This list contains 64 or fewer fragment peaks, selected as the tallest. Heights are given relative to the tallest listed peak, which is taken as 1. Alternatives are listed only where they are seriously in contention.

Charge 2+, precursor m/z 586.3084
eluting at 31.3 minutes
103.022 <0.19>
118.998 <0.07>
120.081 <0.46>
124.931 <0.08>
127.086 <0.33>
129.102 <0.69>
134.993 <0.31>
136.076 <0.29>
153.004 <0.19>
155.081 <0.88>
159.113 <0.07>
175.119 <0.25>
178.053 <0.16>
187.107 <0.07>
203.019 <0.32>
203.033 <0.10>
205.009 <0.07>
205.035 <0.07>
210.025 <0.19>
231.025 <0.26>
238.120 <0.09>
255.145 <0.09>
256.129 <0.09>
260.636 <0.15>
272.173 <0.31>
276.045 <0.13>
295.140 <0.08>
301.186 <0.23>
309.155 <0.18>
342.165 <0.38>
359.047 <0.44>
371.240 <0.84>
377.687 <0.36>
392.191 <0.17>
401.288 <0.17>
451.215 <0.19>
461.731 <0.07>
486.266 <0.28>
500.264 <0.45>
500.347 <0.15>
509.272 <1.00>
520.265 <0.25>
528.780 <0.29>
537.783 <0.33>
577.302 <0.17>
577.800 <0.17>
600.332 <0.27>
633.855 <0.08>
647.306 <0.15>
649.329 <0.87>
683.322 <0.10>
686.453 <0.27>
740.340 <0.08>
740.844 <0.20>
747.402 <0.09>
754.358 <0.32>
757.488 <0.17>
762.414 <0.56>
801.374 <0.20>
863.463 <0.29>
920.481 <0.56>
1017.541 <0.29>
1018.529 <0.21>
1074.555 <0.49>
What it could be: {"PGPGTLYDVPR": "near certain, 99%"}
Modified residues: none
Intensity explained: 56%
Bonds covered: 10 of 10
Neutral mass: 1170.602 Da
Order taken from the database: none
Identified fragments:
mz,ion
175.119,y1
272.173,y2
371.240,y3
486.266,y4
649.329,y5
762.414,y6
863.463,y7
920.481,y8
1017.541,y9
509.272,y9^2+
1074.555,y10
537.783,y10^2+
155.081,b2
309.155,b4
801.374,b8
255.145,y2-17
500.264,y9-18^2+
528.780,y10-18^2+
392.191,b5-18
127.086,a2
577.302,precursor-18^2+
577.800,precursor-17^2+
238.120,int PGT-18
256.129,int PGT
647.306,int PGTLYD
136.076,Imm-Y

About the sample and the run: The analysed material came from Homo sapiens. Recorded for this sample: strain: HUVEC; material: endothelial cell lysate immunoprecipitate; genotype: wild-type p130Cas overexpression; treatment: VEGF; time: 60 min; extract: p130Cas IP; method: nanoLC-MS/MS Q Exactive, label-free DDA. The peptides result from digestion with trypsin. Tandem mass spectra were obtained by HCD.